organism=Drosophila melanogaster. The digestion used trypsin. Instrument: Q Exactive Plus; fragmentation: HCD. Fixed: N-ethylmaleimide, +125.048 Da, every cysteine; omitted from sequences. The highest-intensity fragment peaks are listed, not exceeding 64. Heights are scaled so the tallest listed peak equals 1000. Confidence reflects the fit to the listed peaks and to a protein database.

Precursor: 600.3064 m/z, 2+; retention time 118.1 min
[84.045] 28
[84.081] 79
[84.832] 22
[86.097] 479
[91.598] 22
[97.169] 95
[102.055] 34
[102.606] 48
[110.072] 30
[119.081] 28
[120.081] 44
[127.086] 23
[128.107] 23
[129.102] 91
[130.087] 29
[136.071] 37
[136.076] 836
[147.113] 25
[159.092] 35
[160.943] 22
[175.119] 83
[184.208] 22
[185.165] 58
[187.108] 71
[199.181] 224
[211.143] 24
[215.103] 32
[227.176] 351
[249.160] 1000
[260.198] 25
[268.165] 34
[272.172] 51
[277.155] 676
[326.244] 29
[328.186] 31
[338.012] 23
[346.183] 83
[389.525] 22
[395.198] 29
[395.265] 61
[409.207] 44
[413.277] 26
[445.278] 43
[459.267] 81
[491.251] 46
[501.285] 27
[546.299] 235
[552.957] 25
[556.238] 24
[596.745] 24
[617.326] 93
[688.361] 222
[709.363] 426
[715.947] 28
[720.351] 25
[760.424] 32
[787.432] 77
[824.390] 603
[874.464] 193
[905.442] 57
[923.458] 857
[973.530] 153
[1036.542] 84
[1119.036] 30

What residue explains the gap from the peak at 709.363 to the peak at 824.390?
Observed 115.027, residue mass 115.027, matched to aspartate (D).

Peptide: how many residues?
10 residues.

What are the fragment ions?
y1 +R at 175.12; y3 +GN at 346.18; y4 +L at 459.27; y5 +S at 546.30; y6 +Y at 709.36; y7 +D at 824.39; y8 +V at 923.46; y9 +L at 1036.54; b2 +YL at 277.16; b4 +VD at 491.25; y8-H2O at 905.44; a2 at 249.16; internal-VD-CO at 187.11; internal-VD at 215.10; internal-LVD at 328.19; immonium L/I at 86.10; immonium Y at 136.08

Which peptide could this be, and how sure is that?
YLVDYSLGNR (99%)
Apparently also in the isolation window: LLVSVAGDGQLK/2 at m/z 600.35, with y1 at 147.11; b2 at 227.18; y2 at 260.20; b3 at 326.24; b4 at 413.28; y4 at 445.28; y6 at 617.33; y7 at 688.36; y8 at 787.43; y9 at 874.46; y10 at 973.53